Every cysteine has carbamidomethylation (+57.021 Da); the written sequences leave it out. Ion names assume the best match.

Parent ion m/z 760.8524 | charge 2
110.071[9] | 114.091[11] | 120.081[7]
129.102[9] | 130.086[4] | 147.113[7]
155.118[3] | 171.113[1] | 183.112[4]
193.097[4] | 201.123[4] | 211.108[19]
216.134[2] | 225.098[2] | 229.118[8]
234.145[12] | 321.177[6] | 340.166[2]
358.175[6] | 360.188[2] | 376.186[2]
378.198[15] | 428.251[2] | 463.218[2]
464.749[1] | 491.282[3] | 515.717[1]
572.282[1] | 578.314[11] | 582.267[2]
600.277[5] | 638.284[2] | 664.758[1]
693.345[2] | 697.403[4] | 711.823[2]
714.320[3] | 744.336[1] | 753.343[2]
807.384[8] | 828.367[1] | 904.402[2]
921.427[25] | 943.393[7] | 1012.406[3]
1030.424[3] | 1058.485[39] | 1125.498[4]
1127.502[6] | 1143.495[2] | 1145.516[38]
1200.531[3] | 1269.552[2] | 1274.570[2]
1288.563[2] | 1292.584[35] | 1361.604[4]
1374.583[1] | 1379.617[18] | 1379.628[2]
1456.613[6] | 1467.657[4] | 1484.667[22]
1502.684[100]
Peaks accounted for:
ion	m/z
imm. H	110.071
a1	114.091
imm. F	120.081
y1-H2O	129.102
y1-NH3	130.086
y1	147.113
int LG	171.113
a2	201.123
b2-H2O	211.108
y2-H2O	216.134
int SH	225.098
b2	229.118
y2	234.145
y3	321.177
b3-H2O	358.175
y4-H2O	360.188
b3	376.186
y4	378.198
b4	463.218
y5	491.282
b9++	515.717
a5	572.282
y6	578.314
b5-H2O	582.267
b5	600.277
y12-NH3++	638.284
y7	693.345
b6	714.320
y8	807.384
b7	828.367
y9-NH3	904.402
y9	921.427
b8	943.393
b9-H2O	1012.406
b9	1030.424
y10	1058.485
b10-H2O	1125.498
y11-H2O	1127.502
b10	1143.495
y11	1145.516
b11	1200.531
b12-H2O	1269.552
y12-H2O	1274.570
y12	1292.584
y13-H2O	1361.604
b13	1374.583
y13	1379.617
Top hit: [+42.0106]-VSFSHNNDSLGSSK
Confidence: likely
Runners-up: none found
Measured neutral mass: 1519.690 Da

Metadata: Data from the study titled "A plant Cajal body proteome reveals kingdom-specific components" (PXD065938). In terms of species, the sample is from Nicotiana benthamiana. Experimental condition: material: leaf nuclear fractions and isolated Cajal bodies; extract: fluorescence-activated sorted nuclei and particles, crosslink reversed; method: label-free, Orbitrap Exploris 480, top20 HCD; pooled peak list. Digestion enzyme: trypsin. These are deconvoluted peaks, so an ion of higher charge, the precursor included, can appear at its 1+ m/z.